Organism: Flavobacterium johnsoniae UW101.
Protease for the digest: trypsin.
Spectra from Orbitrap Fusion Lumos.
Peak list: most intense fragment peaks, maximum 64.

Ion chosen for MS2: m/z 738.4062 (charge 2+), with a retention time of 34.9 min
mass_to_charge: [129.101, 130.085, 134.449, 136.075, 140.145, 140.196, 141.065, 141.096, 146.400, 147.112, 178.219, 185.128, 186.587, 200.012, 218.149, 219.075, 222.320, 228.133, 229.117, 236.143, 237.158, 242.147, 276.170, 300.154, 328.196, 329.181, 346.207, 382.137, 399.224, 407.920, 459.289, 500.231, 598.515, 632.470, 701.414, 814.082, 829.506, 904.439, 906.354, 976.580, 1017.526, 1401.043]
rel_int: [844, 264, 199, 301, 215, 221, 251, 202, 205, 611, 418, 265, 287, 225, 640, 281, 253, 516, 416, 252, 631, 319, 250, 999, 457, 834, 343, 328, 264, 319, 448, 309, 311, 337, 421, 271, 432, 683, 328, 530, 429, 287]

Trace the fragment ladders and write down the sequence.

The precursor ion at m/z 738.4062 carries charge 2+, so its neutral mass is 1474.798 Da.

Reading the y ions from the C-terminus, with water plus a proton (19.018) as the start:
y1 147.112: +128.094 = K
y2 218.149: +71.037 = A
y3 346.207: +128.058 = Q
y4 459.289: +113.082 = L/I
y6 701.414: +242.125 = a mass that would fit E + L/I, or K + N
y7 829.506: +128.092 = K
y8 976.580: +147.074 = F
Intact peptide (MH+) less the final y ion: 499.23 = residues not identified by this step

b ions read from the N-terminal end; the starting point is a proton (1.007):
b 300.154: +299.147 = a mass that would fit L/I + W
b 500.231: +200.077 = a mass that would fit A + E
b 904.439: +404.208 = residues not identified by this step
b 1017.526: +113.087 = L/I

Between the cleavages of b 904.439 and y 701.414, by the precursor mass: 129.04 = E

Combined: (299.147 Da)(200.077 Da)FKELLQAK. These steps give only the mass of each gap. Any L could be I.

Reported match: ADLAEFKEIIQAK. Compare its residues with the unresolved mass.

299.147 Da is ADL, whose residues add up to 299.148.
200.077 Da is AE, whose residues add up to 200.080.
Its calculated mass is 1474.803 Da, and the precursor gives 1474.798.

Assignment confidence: 0.98
Peak labels: y1 147.11 | y2 218.15 | y3 346.21 | y4 459.29 | y6 701.41 | y7 829.51 | y8 976.58 | b3 300.15 | b5 500.23 | b8 904.44 | b9 1017.53 | y1-H2O 129.10 | y1-NH3 130.09 | y3-H2O 328.20 | y3-NH3 329.18 | int(LA) 185.13 | int(DL) 229.12 | int(IQ) 242.15 | int(FK) 276.17